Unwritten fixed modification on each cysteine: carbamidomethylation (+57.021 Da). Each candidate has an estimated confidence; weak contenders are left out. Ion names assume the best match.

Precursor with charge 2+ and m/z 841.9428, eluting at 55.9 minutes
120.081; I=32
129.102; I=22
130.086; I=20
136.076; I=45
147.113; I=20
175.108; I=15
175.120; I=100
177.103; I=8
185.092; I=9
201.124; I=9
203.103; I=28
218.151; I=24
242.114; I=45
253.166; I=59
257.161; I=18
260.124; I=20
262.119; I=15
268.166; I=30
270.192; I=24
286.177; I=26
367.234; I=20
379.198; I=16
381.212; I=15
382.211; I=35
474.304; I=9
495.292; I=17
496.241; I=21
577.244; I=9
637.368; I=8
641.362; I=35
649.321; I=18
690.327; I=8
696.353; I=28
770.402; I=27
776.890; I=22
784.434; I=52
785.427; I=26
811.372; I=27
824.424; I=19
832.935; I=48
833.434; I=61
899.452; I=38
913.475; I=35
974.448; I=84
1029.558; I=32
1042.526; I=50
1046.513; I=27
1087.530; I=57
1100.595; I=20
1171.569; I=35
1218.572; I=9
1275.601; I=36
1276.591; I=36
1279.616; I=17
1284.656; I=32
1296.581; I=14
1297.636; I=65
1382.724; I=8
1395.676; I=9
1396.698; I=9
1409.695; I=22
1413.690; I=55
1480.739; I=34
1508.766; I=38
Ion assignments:
175.12 → y1
833.43 → precursor-17^2
253.17 → b2-17
1413.69 → y11
784.43 → y6
1042.53 → y8
832.94 → precursor-18^2
136.08 → imm(Y)
1508.77 → b12
899.45 → b7
1171.57 → y9
641.36 → b5
913.48 → y7
382.21 → b3-17
120.08 → imm(F)
1284.66 → y10
696.35 → b11-18^2
1046.51 → b8
770.40 → b6
270.19 → b2
1409.70 → b11
776.89 → y12-17^2
257.16 → y2-17
495.29 → b4-17
474.30 → y4
201.12 → internal-SL
1395.68 → y11-18
637.37 → y5
Sequence: LRELEEEFYSLVR
Est. probability: 99%
Other possibilities: n/a
Error: +2.1 ppm
Matched intensity: 52%
Backbone bonds with an ion: 10 of 12
Species: Homo sapiens

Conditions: The biological material was derived from Homo sapiens. The enzyme used for digestion was trypsin. Ion dissociation was performed by HCD.